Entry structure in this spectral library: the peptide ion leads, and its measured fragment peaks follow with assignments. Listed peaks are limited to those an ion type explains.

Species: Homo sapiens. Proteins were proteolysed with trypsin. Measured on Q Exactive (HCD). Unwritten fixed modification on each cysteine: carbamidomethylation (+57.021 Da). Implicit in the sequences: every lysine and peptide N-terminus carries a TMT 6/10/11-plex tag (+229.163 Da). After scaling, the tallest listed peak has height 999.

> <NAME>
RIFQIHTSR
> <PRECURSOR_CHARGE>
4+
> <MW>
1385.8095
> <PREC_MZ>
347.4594
120.081, 442 imm(F);
158.093, 92 y1-17;
175.119, 500 y1;
193.640, 212 b1^2;
230.170, 374 whole tag;
241.627, 97 y4-18^2;
245.124, 79 y2-17;
250.182, 66 b2^2;
262.151, 275 y2;
323.715, 105 b3^2;
342.956, 215 p-18^4;
345.188, 71 y3-18;
363.198, 999 y3;
379.230, 53 b4-17^2;
387.744, 919 b4^2;
482.247, 210 y4-18;
482.329, 296 b2-17;
500.258, 217 y4;
629.393, 65 b3-17;
646.427, 103 b3;
746.490, 175 a4;
774.484, 258 b4
Estimated confidence: high, 99%

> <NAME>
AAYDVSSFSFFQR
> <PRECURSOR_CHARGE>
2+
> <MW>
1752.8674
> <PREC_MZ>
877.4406
120.081, 276 imm(F);
158.093, 63 y1-17;
175.119, 371 y1;
230.171, 999 whole tag;
273.213, 247 a1;
286.152, 76 y2-17;
301.208, 372 b1;
344.251, 101 a2;
372.245, 259 b2;
433.221, 89 y3-17;
507.315, 60 a3;
535.308, 102 b3;
650.336, 555 b4;
749.403, 141 b5;
836.436, 105 b6;
868.436, 51 p-18^2;
905.459, 74 b7-18;
923.468, 87 b7;
1005.482, 128 y8;
1104.549, 331 y9;
1139.554, 104 b9-18;
1157.570, 89 b9;
1219.576, 105 y10;
1382.642, 113 y11;
1453.672, 158 y12
Estimated confidence: high, 99%

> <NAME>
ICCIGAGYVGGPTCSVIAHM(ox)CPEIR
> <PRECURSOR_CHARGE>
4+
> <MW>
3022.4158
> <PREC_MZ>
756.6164
133.043, 44 imm(C(cam));
136.076, 797 imm(Y);
171.113, 60 internal IG;
175.119, 116 y1;
199.108, 55 internal PT;
212.103, 56 internal GGP;
230.170, 247 whole tag;
288.203, 211 y2;
315.260, 53 a1;
343.254, 64 b1;
503.285, 164 b2;
514.298, 71 y4;
635.318, 202 a3;
657.303, 42 y5-17;
663.315, 546 b3;
674.327, 168 y5;
748.405, 61 a4;
776.401, 233 b4;
833.420, 472 b5;
894.428, 252 y7-64;
904.461, 423 b6;
950.452, 41 y17^2;
961.479, 999 b7;
965.461, 514 y8-64;
1078.547, 409 y9-64;
1096.544, 47 a8;
1097.550, 61 a8 13C;
1124.541, 217 b8;
1177.611, 119 y10-64;
1264.646, 131 y11-64;
1265.646, 145 y11-64 13C;
1424.682, 58 y12-64
Estimated confidence: fairly high, 90%

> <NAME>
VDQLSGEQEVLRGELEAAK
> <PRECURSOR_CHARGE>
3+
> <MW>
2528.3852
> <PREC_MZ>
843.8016
230.170, 999 whole tag;
244.092, 44 internal DQ;
301.244, 151 a1;
329.239, 131 b1;
376.276, 356 y1;
444.266, 416 b2;
447.313, 103 y2;
518.351, 145 y3;
572.325, 151 b3;
647.389, 49 y4;
657.410, 58 a4;
657.900, 70 y10^2;
685.408, 120 b4;
760.479, 80 y5;
772.442, 79 b5;
792.431, 48 b12^2;
829.463, 50 b6;
838.124, 38 p-17^3;
879.480, 78 y14^2;
885.467, 33 b14^2;
923.001, 110 y15^2;
930.506, 41 a7;
946.541, 164 y7;
958.507, 98 b7;
979.539, 47 y16^2;
1006.533, 84 b16^2;
1035.065, 103 y17-17^2;
1043.571, 169 y17^2;
1086.568, 77 b8;
1101.088, 97 y18^2;
1215.612, 95 b9
Estimated confidence: high, 99%

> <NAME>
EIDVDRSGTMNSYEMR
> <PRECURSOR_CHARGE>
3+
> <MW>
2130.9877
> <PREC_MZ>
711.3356
136.076, 340 imm(Y);
158.092, 256 y1-17;
175.119, 644 y1;
230.170, 959 whole tag;
289.133, 180 y2-17;
306.159, 999 y2;
331.218, 196 a1;
359.212, 329 b1;
435.202, 54 y3;
444.303, 49 a2;
472.297, 169 b2;
479.265, 131 b6^2;
587.323, 943 b3;
598.264, 48 y4;
657.783, 124 y11-17^2;
666.295, 516 y11^2;
685.299, 110 y5;
686.394, 189 b4;
705.667, 126 p-17^3;
724.358, 186 b11^2;
767.872, 338 b12^2;
773.342, 563 y13^2;
782.314, 61 y6-17;
799.341, 309 y6;
801.421, 347 b5;
830.855, 56 y14^2;
849.403, 138 b13^2;
887.395, 206 y15^2;
905.411, 48 b14-17^2;
913.923, 375 b14^2;
930.380, 163 y7;
940.498, 45 b6-17;
1031.428, 49 y8;
1088.447, 171 y9;
1175.483, 244 y10;
1429.575, 51 y12-17
Estimated confidence: high, 99%